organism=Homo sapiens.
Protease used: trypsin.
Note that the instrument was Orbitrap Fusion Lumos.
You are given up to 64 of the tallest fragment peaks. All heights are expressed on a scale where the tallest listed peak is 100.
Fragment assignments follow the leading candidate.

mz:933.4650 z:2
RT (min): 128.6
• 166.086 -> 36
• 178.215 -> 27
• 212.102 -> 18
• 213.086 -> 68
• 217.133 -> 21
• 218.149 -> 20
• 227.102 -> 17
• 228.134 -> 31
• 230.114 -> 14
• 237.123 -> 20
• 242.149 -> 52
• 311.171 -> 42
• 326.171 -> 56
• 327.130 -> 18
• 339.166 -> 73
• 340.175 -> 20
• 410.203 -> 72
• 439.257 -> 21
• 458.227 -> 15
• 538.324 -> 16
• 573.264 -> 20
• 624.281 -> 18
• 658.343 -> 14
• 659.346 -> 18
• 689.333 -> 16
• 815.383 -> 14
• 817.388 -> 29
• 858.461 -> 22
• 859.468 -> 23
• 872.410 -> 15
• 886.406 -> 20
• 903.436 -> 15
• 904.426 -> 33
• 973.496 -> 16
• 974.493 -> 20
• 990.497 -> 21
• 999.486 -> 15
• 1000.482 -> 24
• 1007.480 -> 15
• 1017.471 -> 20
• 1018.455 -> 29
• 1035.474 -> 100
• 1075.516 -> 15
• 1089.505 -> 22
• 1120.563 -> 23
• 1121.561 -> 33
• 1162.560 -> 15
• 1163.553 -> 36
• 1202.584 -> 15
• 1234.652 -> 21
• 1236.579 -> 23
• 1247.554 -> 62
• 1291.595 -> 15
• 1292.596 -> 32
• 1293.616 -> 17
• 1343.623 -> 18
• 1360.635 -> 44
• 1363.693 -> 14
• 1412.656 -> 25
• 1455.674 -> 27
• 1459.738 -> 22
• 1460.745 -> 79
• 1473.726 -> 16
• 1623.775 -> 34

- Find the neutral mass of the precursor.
  By the relation M = (m/z − 1.00728) × 2, M is 1864.915 Da.

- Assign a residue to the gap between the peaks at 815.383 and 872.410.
  For a gap of 57.027, the match is glycine (G), with residue mass 57.021.

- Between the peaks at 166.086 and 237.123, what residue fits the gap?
  The two peaks differ by 71.037; this matches alanine (A), residue mass 71.037.

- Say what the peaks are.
  * 166.086 = y1
* 212.102 = b3-H2O
* 228.134 = internal VGA
* 230.114 = b3
* 237.123 = y2
* 326.171 = internal PDL
* 327.130 = b4-H2O
* 439.257 = internal PDLI
* 458.227 = b5
* 538.324 = internal PDLIV
* 624.281 = b12^2
* 815.383 = b8
* 872.410 = b9
* 1007.480 = a10
* 1017.471 = b10-H2O
* 1018.455 = b10-NH3
* 1035.474 = b10
* 1247.554 = b12
* 1343.623 = b13-NH3
* 1360.635 = b13
* 1473.726 = b14

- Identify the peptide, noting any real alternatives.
  GATDIDKNGYPDLIVGAF (confidence 99%)

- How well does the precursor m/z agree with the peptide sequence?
  We calculate m/z 933.4676, so the error is -2.8 ppm.

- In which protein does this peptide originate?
  Integrin alpha-V (ITGAV, P06756), residues 440 to 457.

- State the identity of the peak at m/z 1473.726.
  What appears at m/z 1473.726 is b14, namely the first 14 residues (GATDIDKNGYPDLI), charge 1+.

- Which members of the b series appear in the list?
  b3, b5, b8, b9, b10, b12, b13 and b14.